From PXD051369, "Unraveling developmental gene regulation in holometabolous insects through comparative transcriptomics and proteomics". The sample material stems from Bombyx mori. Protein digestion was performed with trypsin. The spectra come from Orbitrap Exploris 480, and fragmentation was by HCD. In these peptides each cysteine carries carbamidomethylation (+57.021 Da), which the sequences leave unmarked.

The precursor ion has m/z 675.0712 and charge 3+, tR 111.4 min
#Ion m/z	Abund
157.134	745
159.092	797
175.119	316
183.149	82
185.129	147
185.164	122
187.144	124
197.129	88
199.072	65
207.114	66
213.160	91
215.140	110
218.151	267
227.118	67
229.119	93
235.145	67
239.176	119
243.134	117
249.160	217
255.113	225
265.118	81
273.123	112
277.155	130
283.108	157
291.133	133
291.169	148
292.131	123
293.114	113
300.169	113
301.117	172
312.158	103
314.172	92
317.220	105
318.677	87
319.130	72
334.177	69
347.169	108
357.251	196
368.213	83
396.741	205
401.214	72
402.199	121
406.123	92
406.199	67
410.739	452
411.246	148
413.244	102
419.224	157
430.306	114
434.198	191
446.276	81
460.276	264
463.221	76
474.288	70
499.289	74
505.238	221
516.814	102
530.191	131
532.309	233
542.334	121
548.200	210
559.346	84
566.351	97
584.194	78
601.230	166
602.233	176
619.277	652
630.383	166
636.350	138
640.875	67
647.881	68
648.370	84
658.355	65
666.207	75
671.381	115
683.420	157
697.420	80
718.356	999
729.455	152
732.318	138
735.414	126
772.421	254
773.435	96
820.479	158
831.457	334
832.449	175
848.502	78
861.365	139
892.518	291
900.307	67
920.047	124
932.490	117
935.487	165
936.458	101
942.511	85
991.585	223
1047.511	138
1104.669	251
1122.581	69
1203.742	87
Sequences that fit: {"AIKEQIHVLVYVAELVAK": 0.99}
Formula: C95H159N23O25 | Error: +2.0 ppm | Share of listed intensity explained: 29% | Protein's organism: Bombyx mori | Stretches of unproven order: A1-I2, K3-I6, A17-K18
Matched peaks: 218.151 y2, 317.220 y3, 430.306 y4, 559.346 y5, 630.383 y6, 729.455 y7, 892.518 y8, 991.585 y9, 1104.669 y10, 1203.742 y11, 920.047 y16++, 185.129 b2, 683.420 b6, 820.479 b7, 410.739 b7++, 460.276 b8++, 516.814 b9++, 566.351 b10++, 647.881 b11++, 697.420 b12++, 277.155 b5-NH3++, 157.134 a2, 314.172 internal AEL, 334.177 internal YVA, 413.244 internal VAEL, 463.221 internal YVAE, 499.289 internal IKEQ
Looks chimeric with: LYEYLGYWYTEANPLK (3+, m/z 675.00): 357.251 y3, 406.199 b3, 542.334 y5, 772.421 y7, 935.487 y8